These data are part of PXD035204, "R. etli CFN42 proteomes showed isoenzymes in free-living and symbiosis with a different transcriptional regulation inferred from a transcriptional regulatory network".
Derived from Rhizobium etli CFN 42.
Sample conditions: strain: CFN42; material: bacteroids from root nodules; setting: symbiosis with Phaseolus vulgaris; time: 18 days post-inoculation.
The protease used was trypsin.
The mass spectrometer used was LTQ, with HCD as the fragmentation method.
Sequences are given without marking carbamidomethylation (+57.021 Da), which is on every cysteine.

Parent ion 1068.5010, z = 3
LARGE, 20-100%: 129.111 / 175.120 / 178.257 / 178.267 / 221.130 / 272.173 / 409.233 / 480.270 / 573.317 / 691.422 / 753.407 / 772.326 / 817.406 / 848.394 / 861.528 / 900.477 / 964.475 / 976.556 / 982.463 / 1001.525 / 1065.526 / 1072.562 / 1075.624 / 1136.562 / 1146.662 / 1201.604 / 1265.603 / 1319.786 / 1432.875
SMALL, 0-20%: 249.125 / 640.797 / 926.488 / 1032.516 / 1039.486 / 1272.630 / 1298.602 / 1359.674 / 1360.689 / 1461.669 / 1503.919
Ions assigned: 175.120: y1 | 272.173: y2 | 573.317: y5 | 640.797: b13-H2O²⁺ | 753.407: y7-CH4SO | 772.326: b7 | 817.406: y7 | 900.477: y8-CH4SO | 964.475: y8 | 982.463: b9 | 1001.525: y9-CH4SO | 1039.486: b10 | 1065.526: y9 | 1072.562: y10-CH4SO | 1136.562: y10 | 1201.604: y11-CH4SO | 1265.603: y11 | 1298.602: b13 | 1359.674: y13-CH4SO | 1360.689: y13-CH4SO M+1 | 1461.669: b14
Proposed peptides: {"VRGDNDDPLGGTTYFTASAEATFPM(ox)PGFPR": 0.90}
Modifications: oxidation on M25
Precursor mass error: +4.6 ppm
Backbone bonds with an ion: 13 of 29
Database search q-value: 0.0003
Protein: Outer membrane protein assembly factor BamA (omp1, Q2K8Y0)
Protein positions: 672-701
Taxon: Rhizobium etli
Order not shown by the fragments: V1-D7, P8-L9, G11-T13, F15-A19, P24-M25, P26-F28